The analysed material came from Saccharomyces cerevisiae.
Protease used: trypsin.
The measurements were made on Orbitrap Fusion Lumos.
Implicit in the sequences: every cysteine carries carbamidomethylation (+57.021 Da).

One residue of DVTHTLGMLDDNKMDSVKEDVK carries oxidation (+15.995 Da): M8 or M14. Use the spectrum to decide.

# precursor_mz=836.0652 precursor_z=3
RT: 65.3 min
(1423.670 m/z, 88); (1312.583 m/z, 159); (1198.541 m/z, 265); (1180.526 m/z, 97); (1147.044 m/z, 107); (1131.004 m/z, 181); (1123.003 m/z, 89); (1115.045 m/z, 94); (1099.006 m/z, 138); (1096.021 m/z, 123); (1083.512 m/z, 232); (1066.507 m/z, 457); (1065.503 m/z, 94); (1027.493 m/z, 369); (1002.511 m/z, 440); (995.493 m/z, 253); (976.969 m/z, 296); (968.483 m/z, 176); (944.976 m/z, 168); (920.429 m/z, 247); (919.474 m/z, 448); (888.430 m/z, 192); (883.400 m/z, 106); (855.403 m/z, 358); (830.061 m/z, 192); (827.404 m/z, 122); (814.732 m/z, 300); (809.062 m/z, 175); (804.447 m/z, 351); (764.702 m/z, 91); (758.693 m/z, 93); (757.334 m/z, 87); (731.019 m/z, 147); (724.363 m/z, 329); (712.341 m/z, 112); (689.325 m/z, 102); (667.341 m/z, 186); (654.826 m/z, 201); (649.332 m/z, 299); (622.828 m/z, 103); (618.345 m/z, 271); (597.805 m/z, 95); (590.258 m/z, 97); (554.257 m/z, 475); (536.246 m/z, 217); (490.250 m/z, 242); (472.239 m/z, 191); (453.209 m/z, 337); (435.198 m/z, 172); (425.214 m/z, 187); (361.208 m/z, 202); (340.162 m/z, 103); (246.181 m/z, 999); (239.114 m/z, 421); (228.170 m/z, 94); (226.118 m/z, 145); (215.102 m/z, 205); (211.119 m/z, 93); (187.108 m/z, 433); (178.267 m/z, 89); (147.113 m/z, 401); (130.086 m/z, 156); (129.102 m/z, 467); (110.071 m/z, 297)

Fits M14, not M8: b8 at 855.403, y9 at 1066.507 and b11 at 1198.541. The site of modification is M14; the peptide is DVTHTLGMLDDNKM(ox)DSVKEDVK.

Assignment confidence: confident
Assigned peaks: 147.113 y1, 246.181 y2, 361.208 y3, 490.250 y4, 618.345 y5, 804.447 y7, 919.474 y8, 1066.507 y9, 597.805 y10++, 654.826 y11++, 1423.670 y12, 712.341 y12++, 920.429 y16++, 976.969 y17++, 1027.493 y18++, 1096.021 y19++, 731.019 y19+++, 764.702 y20+++, 215.102 b2, 453.209 b4, 554.257 b5, 667.341 b6, 724.363 b7, 855.403 b8, 968.483 b9, 1083.512 b10, 1198.541 b11, 1312.583 b12, 1131.004 b20++, 129.102 y1-H2O, 130.086 y1-NH3, 228.170 y2-H2O, 472.239 y4-H2O, 1002.511 y9-CH4SO, 622.828 y11-CH4SO++, 883.400 y15-NH3++, 888.430 y16-CH4SO++, 995.493 y18-CH4SO++, 435.198 b4-H2O, 536.246 b5-H2O, 649.332 b6-H2O, 1065.503 b10-H2O, 187.108 a2, 425.214 a4, 827.404 a8, 814.732 precursor-CH4SO+++, 830.061 precursor-H2O+++, 211.119 int(TH-CO), 239.114 int(TH), 340.162 int(THT), 110.071 imm(H)